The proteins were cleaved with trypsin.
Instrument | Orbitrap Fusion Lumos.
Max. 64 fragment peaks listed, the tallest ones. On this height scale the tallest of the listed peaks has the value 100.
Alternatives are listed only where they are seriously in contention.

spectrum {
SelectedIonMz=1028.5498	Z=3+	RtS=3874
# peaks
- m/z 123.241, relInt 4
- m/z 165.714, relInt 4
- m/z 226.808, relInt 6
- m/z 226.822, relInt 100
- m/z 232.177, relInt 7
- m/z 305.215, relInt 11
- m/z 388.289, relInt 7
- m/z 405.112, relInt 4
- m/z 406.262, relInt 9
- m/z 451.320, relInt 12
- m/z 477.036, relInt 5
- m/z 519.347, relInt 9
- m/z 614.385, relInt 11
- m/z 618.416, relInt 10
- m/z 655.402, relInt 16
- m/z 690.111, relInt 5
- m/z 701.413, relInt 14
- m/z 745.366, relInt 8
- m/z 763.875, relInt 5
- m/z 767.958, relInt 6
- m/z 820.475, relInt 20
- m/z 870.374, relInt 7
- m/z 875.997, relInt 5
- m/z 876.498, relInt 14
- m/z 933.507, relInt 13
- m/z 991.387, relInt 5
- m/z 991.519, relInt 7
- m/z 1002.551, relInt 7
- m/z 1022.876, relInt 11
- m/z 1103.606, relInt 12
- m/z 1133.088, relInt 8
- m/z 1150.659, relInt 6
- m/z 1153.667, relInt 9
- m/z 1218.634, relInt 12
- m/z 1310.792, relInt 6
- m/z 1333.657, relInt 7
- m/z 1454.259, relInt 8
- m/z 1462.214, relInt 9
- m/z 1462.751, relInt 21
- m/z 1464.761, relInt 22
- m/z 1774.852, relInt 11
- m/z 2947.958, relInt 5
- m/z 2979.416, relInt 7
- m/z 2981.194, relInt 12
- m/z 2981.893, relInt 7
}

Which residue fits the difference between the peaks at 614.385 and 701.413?
A residue mass of 87.032, that of serine (S), matches the observed gap of 87.028.

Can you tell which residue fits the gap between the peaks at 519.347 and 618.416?
Spacing 99.069 -> valine (V), residue mass 99.068.

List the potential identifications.
[TMTpro]-TIVSDGK[TMTpro]PQTDN[Deamidated]DTGMISYK[TMTpro]
Chance of being right: 99%

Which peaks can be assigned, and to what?
mz,ion
820.48,b5
655.40,b7++
701.41,y3
933.51,b12++
1103.61,y7
1218.63,y8
451.32,y1
1774.85,y13
614.39,y2
1022.88,prec-NH3+++
305.22,intact tag
618.42,b3
519.35,b2
406.26,b1
1333.66,y9
767.96,b9++
876.00,b11++

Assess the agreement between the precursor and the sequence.
Calculation gives m/z 1028.5511, hence an error of -1.2 ppm.